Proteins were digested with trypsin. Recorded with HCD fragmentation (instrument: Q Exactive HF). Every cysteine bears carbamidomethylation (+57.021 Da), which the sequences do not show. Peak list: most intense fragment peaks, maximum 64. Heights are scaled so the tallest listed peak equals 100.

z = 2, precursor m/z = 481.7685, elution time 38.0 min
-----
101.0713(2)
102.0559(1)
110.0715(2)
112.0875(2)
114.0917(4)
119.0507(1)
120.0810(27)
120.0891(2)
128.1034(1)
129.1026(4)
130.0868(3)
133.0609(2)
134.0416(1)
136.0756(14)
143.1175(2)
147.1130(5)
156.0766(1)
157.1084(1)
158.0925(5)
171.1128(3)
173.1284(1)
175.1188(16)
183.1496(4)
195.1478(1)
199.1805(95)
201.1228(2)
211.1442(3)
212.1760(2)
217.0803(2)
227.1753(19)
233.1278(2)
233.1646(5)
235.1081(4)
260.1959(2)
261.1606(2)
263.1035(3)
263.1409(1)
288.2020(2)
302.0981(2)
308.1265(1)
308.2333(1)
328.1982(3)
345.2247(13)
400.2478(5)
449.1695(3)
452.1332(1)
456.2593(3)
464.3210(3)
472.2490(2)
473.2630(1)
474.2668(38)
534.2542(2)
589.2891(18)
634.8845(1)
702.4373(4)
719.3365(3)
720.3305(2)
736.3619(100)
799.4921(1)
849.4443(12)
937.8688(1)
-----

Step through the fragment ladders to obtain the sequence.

Since the precursor at m/z 481.7685 has charge 2+, its neutral mass is 961.522 Da.

Series: y; read from: C-terminus; start: water plus a proton (19.018):
y1 175.1188: +156.1010 = R
y2 288.2020: +113.0832 = L/I
y3 345.2247: +57.0227 = G
y4 474.2668: +129.0421 = E
y5 589.2891: +115.0223 = D
y6 736.3619: +147.0728 = F
y7 849.4443: +113.0824 = L/I
Subtract the last y ion from the whole peptide (MH+): 113.09 = L/I

Spectrum assigned to LIFDEGIR (calc. 961.523 Da). Note that the steps do not separate L from I.

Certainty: 99%
Explained peaks:
  102.0559 immonium E
  112.0875 immonium R-17
  120.0810 immonium F
  143.1175 int(GI-28)
  157.1084 y(1)-18
  158.0925 y(1)-17
  171.1128 int(GI)
  175.1188 y(1)
  199.1805 a(2)
  227.1753 b(2)
  233.1646 int(IF-28)
  235.1081 int(FD-28)
  261.1606 int(IF)
  263.1035 int(FD)
  288.2020 y(2)
  302.0981 int(DEG)
  328.1982 y(3)-17
  345.2247 y(3)
  449.1695 int(FDEG)
  456.2593 y(4)-18
  474.2668 y(4)
  589.2891 y(5)
  719.3365 y(6)-17
  736.3619 y(6)
  849.4443 y(7)